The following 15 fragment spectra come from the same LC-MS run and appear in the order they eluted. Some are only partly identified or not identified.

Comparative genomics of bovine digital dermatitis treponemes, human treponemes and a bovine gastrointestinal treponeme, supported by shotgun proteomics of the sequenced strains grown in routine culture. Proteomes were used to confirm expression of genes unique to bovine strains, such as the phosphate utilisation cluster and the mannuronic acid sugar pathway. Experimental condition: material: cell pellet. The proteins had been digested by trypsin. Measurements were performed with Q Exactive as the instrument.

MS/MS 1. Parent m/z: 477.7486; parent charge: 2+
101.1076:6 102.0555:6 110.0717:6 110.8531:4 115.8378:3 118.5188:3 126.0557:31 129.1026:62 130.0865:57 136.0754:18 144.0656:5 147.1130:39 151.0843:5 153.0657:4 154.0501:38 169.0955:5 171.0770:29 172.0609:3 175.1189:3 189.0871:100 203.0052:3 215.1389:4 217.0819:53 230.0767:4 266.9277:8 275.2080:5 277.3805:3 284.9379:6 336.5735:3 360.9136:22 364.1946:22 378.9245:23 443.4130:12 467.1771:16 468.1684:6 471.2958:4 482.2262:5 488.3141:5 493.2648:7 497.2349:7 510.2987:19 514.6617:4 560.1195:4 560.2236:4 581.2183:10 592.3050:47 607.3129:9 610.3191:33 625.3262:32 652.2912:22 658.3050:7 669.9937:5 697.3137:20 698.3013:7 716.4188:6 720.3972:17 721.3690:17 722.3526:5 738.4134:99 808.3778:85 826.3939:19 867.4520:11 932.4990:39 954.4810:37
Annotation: 147.1130 y1 +K, 275.2080 y2 +K, 488.3141 y4 +NV, 625.3262 y5 +D[+21.9819], 738.4134 y6 +I, 867.4520 y7 +E, 217.0819 b2 +SE, 467.1771 b4 +ID[+21.9819], 581.2183 b5 +N, 808.3778 b7 +VK, 129.1026 y1-H2O, 130.0865 y1-NH3, 471.2958 y4-NH3, 607.3129 y5-H2O, 720.3972 y6-H2O, 189.0871 a2, 954.4810 p, 101.1076 imm K, 102.0555 imm E
Sequence: SEIDNVKK plus a sodium ion in place of a proton (+21.982 Da), site not determined
Conf.: 0.90

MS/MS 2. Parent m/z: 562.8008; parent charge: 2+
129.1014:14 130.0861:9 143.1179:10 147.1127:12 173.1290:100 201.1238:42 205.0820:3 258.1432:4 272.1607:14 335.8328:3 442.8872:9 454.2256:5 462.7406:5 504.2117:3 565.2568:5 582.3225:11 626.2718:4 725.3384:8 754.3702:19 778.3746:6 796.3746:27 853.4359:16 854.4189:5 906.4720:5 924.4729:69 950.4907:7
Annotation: 147.1127 y1 +K, 454.2256 y4 +VGE[+21.9819], 582.3225 y5 +K, 754.3702 y7 +GD, 853.4359 y8 +V, 924.4729 y9 +A, 462.7406 y9 2+, 201.1238 b2 +SL, 272.1607 b3 +A, 129.1014 y1-H2O, 130.0861 y1-NH3, 906.4720 y9-H2O, 173.1290 a2
Sequence: SLAVGDKVGEK + a sodium ion in place of a proton (+21.982 Da) (site open)
Conf.: 0.90

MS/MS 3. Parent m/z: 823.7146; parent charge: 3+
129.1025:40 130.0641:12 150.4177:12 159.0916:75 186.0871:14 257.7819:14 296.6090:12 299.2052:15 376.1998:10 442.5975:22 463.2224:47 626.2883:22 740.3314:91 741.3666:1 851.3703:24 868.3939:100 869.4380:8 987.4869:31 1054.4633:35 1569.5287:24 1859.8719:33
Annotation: 376.1998 y4, 463.2224 y5 +S, 626.2883 y6 +Y, 740.3314 y7 +N, 868.3939 y8 +Q, 1054.4633 y9 +W, 299.2052 b3 +KAV, 987.4869 b10, 851.3703 y8-NH3, 186.0871 internal NA, 159.0916 imm W
Sequence: KAVMAENSGVNAENWQNYSGGSR
Conf.: 0.90

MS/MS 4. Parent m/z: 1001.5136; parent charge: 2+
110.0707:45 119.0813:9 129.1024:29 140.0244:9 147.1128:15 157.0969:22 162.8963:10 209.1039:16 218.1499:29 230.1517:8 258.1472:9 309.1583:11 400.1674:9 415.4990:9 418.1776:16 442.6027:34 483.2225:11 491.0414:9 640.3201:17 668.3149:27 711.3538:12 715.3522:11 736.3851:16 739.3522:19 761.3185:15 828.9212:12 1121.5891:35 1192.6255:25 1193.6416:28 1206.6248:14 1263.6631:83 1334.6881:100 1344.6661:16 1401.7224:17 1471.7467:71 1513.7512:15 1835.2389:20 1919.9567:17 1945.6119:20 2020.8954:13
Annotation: 147.1128 y1 +K, 218.1499 y2 +A, 483.2225 y4 +NE[+21.9819], 1121.5891 y12, 1192.6255 y13 +A, 1263.6631 y14 +A, 1334.6881 y15 +A, 1471.7467 y16 +H, 736.3851 y16 2+, 157.0969 b2 +GV, 258.1472 b3 +T, 418.1776 b4 +C[+57.0215], 668.3149 b6 +IH, 739.3522 b7 +A, 400.1674 b4-H2O, 129.1024 a2, 230.1517 a3, 640.3201 a6, 209.1039 internal HA, 110.0707 imm H
Sequence: GVTC[+57.0215]IHAAAGGVGVGVINEAK and a sodium ion in place of a proton (+21.982 Da), position not fixed by the fragments
Conf.: 0.90

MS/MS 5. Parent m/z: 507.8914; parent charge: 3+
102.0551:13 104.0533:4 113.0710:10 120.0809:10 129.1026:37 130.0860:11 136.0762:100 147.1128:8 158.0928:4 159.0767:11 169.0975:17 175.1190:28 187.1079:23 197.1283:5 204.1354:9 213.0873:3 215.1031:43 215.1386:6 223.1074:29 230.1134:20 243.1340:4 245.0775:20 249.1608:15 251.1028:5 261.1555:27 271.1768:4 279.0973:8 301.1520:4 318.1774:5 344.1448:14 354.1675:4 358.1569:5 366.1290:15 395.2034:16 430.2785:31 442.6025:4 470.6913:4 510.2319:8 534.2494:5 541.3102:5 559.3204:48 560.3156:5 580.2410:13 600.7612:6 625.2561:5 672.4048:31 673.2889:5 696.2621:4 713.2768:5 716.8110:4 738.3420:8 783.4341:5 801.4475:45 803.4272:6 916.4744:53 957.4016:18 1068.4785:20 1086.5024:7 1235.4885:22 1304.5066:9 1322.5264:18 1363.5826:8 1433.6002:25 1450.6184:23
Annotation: 147.1128 y1 +K, 204.1354 y2 +G, 318.1774 y3 +N, 713.2768 y6 +D[+37.9469]EL, 600.7612 y10 2+, 1363.5826 y11 +Y, 1450.6184 y12 +S, 159.0767 b2 +AS, 129.1026 y1-H2O, 130.0860 y1-NH3, 187.1079 y2-NH3, 301.1520 y3-NH3, 1068.4785 y9-NH3, 534.2494 y9-H2O 2+, 673.2889 y11-H2O 2+, 1433.6002 y12-NH3, 716.8110 y12-H2O 2+, 366.1290 internal SYD, 102.0551 imm E, 104.0533 imm M, 136.0762 imm Y
Sequence: ASYDMIKDELNGK + a calcium ion in place of two protons (+37.947 Da) (site open)
Conf.: 0.90

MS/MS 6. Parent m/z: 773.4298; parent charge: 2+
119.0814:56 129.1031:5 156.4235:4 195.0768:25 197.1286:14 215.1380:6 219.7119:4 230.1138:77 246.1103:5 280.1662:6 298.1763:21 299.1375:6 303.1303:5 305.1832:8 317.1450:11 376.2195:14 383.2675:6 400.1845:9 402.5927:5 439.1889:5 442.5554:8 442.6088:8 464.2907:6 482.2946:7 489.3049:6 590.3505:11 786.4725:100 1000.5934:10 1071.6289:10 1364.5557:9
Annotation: 305.1832 y3 +SAK, 376.2195 y4 +A, 489.3049 y5 +L, 590.3505 y6 +T, 786.4725 y8 +PV, 1000.5934 y10 +TI, 1071.6289 y11 +A, 230.1138 b2 +TQ, 317.1450 b3 +S, 129.1031 y1-H2O, 299.1375 b3-H2O, 197.1286 internal PV, 215.1380 internal TI, 246.1103 internal SSA, 280.1662 internal PVT-H2O, 298.1763 internal PVT, 303.1303 internal QSS, 482.2946 internal PVTLA
Sequence: TQSSAATIPVTLASAK
Conf.: 0.99

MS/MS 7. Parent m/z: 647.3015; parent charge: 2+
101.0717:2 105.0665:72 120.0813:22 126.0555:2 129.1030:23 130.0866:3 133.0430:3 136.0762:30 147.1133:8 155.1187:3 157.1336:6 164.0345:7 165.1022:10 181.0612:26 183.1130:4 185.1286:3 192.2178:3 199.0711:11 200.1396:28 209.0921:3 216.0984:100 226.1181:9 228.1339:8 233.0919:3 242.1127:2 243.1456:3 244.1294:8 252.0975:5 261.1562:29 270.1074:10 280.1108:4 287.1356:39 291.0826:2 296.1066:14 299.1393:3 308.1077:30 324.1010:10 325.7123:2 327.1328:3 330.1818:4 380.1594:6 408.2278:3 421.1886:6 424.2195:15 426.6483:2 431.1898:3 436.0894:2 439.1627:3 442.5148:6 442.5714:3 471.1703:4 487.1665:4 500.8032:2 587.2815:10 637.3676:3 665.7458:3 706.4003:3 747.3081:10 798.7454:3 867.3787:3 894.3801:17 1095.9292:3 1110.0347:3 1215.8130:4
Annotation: 147.1133 y1 +K, 261.1562 y2 +N, 424.2195 y3 +Y, 587.2815 y4 +Y, 747.3081 y5 +C[+57.0215], 894.3801 y6 +F, 216.0984 b2 +SQ, 287.1356 b3 +A, 129.1030 y1-H2O, 130.0866 y1-NH3, 243.1456 y2-H2O, 244.1294 y2-NH3, 199.0711 b2-NH3, 270.1074 b3-NH3, 157.1336 internal AI-CO, 185.1286 internal AI, 280.1108 internal FC[+57.0215]-CO, 296.1066 internal C[+57.0215]Y-CO, 299.1393 internal YY-CO, 308.1077 internal FC[+57.0215], 324.1010 internal C[+57.0215]Y, 327.1328 internal YY, 421.1886 internal IFC[+57.0215], 471.1703 internal FC[+57.0215]Y, 487.1665 internal C[+57.0215]YY, 101.0717 imm Q, 120.0813 imm F, 133.0430 imm C(cam), 136.0762 imm Y
Sequence: SQAIFC[+57.0215]YYNK
Conf.: 0.99

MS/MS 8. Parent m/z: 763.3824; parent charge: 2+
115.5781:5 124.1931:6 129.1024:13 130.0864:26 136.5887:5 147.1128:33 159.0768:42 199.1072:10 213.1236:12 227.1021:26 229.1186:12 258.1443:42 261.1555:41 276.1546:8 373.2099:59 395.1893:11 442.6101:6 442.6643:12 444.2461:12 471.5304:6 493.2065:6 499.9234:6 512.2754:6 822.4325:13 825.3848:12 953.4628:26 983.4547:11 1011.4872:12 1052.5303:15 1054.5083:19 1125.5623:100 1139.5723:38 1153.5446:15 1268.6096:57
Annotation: no ion series assigned
Sequence: unidentified

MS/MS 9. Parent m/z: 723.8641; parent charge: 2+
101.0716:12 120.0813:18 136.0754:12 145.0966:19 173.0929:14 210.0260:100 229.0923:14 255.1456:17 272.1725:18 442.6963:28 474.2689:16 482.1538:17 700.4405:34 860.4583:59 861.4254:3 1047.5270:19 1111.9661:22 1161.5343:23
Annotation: 272.1725 y2 +PR, 474.2689 y4 +TT, 700.4405 y6 +LL, 173.0929 b2 +TA, 255.1456 y2-NH3, 145.0966 a2
Sequence: TANNWC[+57.0215]LLTTPR
Conf.: 0.90

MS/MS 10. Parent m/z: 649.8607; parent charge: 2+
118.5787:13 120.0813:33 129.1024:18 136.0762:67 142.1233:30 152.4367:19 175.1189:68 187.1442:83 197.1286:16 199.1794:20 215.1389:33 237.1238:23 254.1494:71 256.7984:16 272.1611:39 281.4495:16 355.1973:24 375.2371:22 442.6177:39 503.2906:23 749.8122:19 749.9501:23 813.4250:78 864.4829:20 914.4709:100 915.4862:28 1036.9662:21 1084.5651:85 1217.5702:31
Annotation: 175.1189 y1 +R, 375.2371 y3 +SL, 503.2906 y4 +Q, 813.4250 y6 +YF, 914.4709 y7 +T, 1084.5651 y9 +GL, 215.1389 b2 +IT, 272.1611 b3 +G, 197.1286 b2-H2O, 254.1494 b3-H2O, 187.1442 a2, 120.0813 imm F, 136.0762 imm Y
Sequence: ITGLTYFQSLR
Conf.: 0.99

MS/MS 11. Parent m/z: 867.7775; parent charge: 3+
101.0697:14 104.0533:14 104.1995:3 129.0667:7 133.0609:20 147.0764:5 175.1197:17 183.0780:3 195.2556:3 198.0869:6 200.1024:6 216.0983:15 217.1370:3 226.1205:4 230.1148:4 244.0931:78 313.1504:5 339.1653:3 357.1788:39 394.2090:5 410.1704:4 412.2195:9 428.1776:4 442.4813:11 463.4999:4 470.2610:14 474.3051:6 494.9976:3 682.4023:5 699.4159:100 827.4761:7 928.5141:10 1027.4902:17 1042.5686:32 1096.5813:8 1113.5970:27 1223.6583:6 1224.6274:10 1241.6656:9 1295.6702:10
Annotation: 175.1197 y1 +R, 474.3051 y4 +SVI, 699.4159 y6 +PQ, 827.4761 y7 +Q, 928.5141 y8 +T, 1042.5686 y9 +N, 1113.5970 y10 +A, 1241.6656 y11 +Q, 244.0931 b2 +N[+0.9840]Q, 357.1788 b3 +I, 470.2610 b4 +L, 1096.5813 y10-NH3, 1223.6583 y11-H2O, 1224.6274 y11-NH3, 1295.6702 y12-NH3, 339.1653 b3-H2O, 1027.4902 b10-H2O, 216.0983 a2, 200.1024 internal AQ, 226.1205 internal QP, 230.1148 internal TQ, 313.1504 internal PQS, 412.2195 internal PQSV, 101.0697 imm Q, 104.0533 imm M
Sequence: N[+0.9840]QILMQSGTAMLAQANTQPQSVIR
Conf.: 0.80
Other possibilities: NQ[+0.9840]ILMQSGTAMLAQANTQPQSVIR [0.10]
Positional isomers that this scan does not fully resolve.

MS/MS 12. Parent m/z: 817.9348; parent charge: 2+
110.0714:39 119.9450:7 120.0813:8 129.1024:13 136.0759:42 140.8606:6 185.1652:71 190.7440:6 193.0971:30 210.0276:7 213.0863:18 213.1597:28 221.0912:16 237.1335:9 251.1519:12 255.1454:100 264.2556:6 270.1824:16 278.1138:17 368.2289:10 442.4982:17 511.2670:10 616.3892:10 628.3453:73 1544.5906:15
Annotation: 255.1454 y2 +HV, 368.2289 y3 +L, 628.3453 y5 +PY, 213.1597 b2 +VL, 270.1824 b3 +G, 237.1335 y2-H2O, 185.1652 a2, 193.0971 internal GY-CO, 221.0912 internal GY, 251.1519 internal LH, 278.1138 internal GYG, 511.2670 internal PYLH, 110.0714 imm H, 120.0813 imm F, 136.0759 imm Y
Sequence: VLGYGVGDFVPYLHV
Conf.: 0.90

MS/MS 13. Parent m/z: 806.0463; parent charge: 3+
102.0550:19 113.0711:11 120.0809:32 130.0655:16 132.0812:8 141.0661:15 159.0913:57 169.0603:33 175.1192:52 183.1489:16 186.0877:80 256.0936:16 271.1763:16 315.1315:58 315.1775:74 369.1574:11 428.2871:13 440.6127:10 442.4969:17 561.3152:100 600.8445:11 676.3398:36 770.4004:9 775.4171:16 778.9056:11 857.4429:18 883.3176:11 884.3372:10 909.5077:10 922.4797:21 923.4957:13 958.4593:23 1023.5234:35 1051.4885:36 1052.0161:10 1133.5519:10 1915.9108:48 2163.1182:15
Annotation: 175.1192 y1 +R, 561.3152 y4 +SWL, 676.3398 y5 +D, 775.4171 y6 +V, 922.4797 y7 +F, 1023.5234 y8 +T, 1915.9108 y17, 958.4593 y17 2+, 1051.4885 y18 2+ +W, 186.0877 b2 +NA, 315.1315 b3 +E, 883.3176 b8, 271.1763 y2-NH3, 169.0603 b2-NH3, 102.0550 imm E, 120.0809 imm F, 159.0913 imm W
Sequence: NAEWSDGTPITAQTFVDSWLR and a sodium ion in place of a proton (+21.982 Da), position not fixed by the fragments
Conf.: 0.90

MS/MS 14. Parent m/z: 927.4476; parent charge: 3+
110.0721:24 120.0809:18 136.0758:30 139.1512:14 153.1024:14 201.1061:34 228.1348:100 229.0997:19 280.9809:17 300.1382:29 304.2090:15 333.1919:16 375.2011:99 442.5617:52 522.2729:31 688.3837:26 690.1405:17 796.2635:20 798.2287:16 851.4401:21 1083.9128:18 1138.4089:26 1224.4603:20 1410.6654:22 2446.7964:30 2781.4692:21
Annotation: 333.1919 y2 +WK, 688.3837 y5 +IQN, 851.4401 y6 +Y, 228.1348 b2 +IN, 375.2011 b3 +F, 1410.6654 y11-NH3, 201.1061 internal PM-CO, 229.0997 internal PM, 300.1382 internal APM, 522.2729 internal NFLF, 120.0809 imm F, 136.0758 imm Y
Sequence: INFLFMSGSDVAAPMANYYIQNWK
Conf.: 0.60
Other possibilities: other [0.40]

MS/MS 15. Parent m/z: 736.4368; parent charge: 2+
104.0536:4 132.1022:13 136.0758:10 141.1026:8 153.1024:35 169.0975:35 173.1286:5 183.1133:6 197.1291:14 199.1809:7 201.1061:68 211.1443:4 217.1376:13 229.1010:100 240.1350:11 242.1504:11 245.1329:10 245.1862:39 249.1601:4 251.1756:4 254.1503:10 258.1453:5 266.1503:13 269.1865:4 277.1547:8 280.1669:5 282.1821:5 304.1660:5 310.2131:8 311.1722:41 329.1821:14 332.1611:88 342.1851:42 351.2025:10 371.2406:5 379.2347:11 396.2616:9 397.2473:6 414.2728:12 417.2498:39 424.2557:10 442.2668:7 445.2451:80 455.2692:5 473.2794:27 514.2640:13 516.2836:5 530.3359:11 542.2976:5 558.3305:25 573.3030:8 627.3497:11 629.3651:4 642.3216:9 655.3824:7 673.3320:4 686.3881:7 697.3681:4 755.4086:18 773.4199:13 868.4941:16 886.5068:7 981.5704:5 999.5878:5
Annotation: 132.1022 y1 +I, 245.1862 y2 +L, 473.2794 y4 +PM, 242.1504 b3 +AGL, 329.1821 b4 +S, 442.2668 b5 +L, 773.4199 b8 +PAY, 886.5068 b9 +L, 999.5878 b10 +I, 455.2692 y4-H2O, 311.1722 b4-H2O, 424.2557 b5-H2O, 755.4086 b8-H2O, 868.4941 b9-H2O, 981.5704 b10-H2O, 414.2728 a5, 240.1350 internal GLS-H2O, 258.1453 internal GLS, 282.1821 internal LPA, 332.1611 internal PAY, 342.1851 internal IPM, 445.2451 internal LPAY, 558.3305 internal PAYLI, 655.3824 internal PAYLIP, 104.0536 imm M, 136.0758 imm Y
Sequence: AGLSLPAYLIPMLI
Conf.: 0.99